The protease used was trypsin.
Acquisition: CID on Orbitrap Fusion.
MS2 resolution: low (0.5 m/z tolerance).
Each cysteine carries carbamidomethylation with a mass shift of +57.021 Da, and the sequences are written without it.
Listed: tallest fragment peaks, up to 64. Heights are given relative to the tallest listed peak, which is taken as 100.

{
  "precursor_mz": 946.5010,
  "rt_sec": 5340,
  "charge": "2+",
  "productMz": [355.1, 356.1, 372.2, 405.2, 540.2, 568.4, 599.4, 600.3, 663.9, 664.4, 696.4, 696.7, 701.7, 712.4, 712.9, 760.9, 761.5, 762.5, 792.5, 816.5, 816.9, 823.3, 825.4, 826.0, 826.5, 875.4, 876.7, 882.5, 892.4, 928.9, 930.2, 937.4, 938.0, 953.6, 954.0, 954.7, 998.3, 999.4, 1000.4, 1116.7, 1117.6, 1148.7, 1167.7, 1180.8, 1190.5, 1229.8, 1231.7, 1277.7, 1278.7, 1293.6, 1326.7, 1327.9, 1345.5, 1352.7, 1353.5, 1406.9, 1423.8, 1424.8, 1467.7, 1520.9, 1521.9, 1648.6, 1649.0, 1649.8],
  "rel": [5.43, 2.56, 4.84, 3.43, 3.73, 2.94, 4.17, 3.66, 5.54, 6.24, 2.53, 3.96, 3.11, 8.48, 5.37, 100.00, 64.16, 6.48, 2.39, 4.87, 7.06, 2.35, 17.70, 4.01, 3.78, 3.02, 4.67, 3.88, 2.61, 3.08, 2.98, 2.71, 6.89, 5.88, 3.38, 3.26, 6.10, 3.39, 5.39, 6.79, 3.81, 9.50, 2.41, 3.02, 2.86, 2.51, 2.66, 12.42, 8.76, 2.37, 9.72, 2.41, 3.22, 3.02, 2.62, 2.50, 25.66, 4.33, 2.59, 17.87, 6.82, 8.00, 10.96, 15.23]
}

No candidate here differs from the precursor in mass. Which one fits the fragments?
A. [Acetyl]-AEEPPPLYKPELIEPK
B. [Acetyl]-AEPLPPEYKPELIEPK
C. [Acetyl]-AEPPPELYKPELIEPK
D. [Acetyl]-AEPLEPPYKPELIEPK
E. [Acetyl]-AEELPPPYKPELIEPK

A - [Acetyl]-AEEPPPLYKPELIEPK. The b and y ion matches total 16 for A, 8 for B, 9 for C, 8 for D and 11 for E.

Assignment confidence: firm, 99%
Labelled peaks: 760.9 -> y13^2+ | 1423.8 -> y12 | 1520.9 -> y13 | 825.4 -> y7 | 1649.8 -> y14 | 1649.0 -> b14 | 1326.7 -> y11 | 712.4 -> y12^2+ | 1521.9 -> y13 M+1 | 1116.7 -> y9 | 953.6 -> y8 | 663.9 -> y11^2+ | 372.2 -> b3 | 1424.8 -> y12 M+1 | 599.4 -> y5 | 1117.6 -> y9 M+1 | 1229.8 -> y10 | 1327.9 -> y11 M+1 | 1293.6 -> b11